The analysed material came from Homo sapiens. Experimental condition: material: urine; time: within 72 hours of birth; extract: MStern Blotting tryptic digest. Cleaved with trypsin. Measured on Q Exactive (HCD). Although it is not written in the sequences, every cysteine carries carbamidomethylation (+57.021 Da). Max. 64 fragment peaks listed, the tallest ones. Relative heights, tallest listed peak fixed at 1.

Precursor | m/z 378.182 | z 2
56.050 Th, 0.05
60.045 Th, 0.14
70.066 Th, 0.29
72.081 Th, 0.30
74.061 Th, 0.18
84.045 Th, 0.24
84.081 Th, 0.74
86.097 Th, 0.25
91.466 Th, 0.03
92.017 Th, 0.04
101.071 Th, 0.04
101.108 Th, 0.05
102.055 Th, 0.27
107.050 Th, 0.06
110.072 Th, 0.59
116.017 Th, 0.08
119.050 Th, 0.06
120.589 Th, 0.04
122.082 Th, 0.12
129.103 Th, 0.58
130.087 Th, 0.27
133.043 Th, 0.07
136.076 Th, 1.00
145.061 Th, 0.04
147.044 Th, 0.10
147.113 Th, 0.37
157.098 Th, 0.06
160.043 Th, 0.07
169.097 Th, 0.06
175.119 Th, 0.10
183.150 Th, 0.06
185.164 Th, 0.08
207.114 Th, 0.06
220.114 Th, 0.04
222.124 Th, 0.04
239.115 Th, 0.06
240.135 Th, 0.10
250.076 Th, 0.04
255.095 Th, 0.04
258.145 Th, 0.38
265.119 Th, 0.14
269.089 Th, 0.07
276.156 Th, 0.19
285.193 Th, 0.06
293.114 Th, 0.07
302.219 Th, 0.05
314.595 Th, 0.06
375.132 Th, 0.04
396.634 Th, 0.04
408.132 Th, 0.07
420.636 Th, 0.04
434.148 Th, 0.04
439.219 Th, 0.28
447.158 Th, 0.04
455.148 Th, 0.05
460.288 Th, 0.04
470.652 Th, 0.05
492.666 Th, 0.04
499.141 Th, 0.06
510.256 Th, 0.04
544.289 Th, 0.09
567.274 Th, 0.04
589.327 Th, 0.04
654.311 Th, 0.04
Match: TSGAYEK, almost certain
Mods: none
Calculated monoisotopic mass: 754.3497 Da
Intensity explained: 54%
Protein's organism: Homo sapiens
Peptide ends: one end was not made by the enzyme
Order taken from the database: none
Peak annotations: y1 at 147.113, y2 at 276.156, y3 at 439.219, y4 at 510.256, y5 at 567.274, y6 at 654.311, y1-18 at 129.103, y1-17 at 130.087, y2-18 at 258.145, a1 at 74.061, immonium S at 60.045, immonium E-18 at 84.045, immonium K-17 at 84.081, immonium K at 101.108, immonium E at 102.055, immonium Y at 136.076